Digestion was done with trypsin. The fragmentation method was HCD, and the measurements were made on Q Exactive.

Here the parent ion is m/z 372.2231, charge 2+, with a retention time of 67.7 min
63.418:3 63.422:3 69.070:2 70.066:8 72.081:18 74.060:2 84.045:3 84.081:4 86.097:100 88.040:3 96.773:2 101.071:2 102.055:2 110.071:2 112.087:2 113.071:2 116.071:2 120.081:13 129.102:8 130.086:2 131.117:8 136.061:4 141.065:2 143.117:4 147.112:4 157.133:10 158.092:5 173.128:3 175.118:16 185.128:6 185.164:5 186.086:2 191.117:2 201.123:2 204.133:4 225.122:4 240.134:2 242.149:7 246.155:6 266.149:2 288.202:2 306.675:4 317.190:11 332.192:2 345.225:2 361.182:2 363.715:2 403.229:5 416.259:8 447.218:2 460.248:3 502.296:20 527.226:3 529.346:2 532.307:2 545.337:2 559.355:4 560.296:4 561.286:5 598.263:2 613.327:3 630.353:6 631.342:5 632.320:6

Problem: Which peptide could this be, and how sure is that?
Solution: IADVVAR (0.90)

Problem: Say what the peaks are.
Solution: {"175.118": "y1", "246.155": "y2", "345.225": "y3", "630.353": "y6", "185.128": "b2", "158.092": "y1-NH3", "613.327": "y6-NH3", "306.675": "y6-H2O²⁺", "157.133": "a2", "72.081": "V immonium", "86.097": "L/I immonium", "88.040": "D immonium", "112.087": "R-NH3 immonium"}

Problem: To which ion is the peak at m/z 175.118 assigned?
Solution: mz=175.118; ion=y1; description=the last residue (R), charge 1+